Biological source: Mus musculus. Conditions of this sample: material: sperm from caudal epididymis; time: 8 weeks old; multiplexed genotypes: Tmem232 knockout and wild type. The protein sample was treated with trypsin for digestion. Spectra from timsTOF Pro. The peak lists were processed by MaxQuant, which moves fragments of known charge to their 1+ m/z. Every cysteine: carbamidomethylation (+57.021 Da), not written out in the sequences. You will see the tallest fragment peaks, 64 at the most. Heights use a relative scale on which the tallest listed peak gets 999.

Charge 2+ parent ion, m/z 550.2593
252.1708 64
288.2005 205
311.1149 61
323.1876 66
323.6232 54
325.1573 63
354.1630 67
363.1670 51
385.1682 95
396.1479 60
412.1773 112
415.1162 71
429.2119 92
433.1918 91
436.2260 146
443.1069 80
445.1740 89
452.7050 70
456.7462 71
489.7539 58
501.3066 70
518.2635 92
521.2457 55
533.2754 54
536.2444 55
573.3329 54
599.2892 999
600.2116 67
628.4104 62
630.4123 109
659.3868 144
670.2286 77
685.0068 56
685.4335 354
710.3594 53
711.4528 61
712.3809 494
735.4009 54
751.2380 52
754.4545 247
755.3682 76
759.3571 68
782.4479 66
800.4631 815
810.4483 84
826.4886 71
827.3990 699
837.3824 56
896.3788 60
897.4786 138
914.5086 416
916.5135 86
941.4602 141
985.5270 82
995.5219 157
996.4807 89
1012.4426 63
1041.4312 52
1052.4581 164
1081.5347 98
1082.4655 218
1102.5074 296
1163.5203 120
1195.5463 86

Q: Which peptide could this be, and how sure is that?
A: ASNDLYNFR
Estimated confidence: high
Close rivals: none found

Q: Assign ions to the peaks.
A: y3 (436.2260), y4 (599.2892), y5 (712.3809), y6 (827.3990), y7 (941.4602)